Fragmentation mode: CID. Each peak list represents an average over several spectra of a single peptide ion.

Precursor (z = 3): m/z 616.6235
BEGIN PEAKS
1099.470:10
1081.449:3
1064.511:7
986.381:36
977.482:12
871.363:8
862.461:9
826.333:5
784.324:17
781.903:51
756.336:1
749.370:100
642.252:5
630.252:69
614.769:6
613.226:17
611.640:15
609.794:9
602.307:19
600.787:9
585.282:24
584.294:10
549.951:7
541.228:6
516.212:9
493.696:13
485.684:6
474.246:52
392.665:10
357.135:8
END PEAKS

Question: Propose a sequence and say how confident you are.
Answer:
#1 SGSHFNPGSDLFQPTEK	0.99

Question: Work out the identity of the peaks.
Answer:
- y4+, 474.246
- y5+, 602.307
- y6+, 749.370
- y7+, 862.461
- y8+, 977.482
- y9+, 1064.511
- y11++, 609.794
- b5+, 516.212
- b6+, 630.252
- b8+, 784.324
- b8++, 392.665
- b9+, 871.363
- b10+, 986.381
- b10++, 493.696
- b11+, 1099.470
- y5-H2O+, 584.294
- y5-NH3+, 585.282
- y11-H2O++, 600.787
- b6-NH3+, 613.226
- b11-H2O+, 1081.449
- b11-H2O++, 541.228
- b12-H2O++, 614.769
- a8+, 756.336
- internal PGSD, 357.135

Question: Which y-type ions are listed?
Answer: y4, y5, y6, y7, y8, y9 and y11.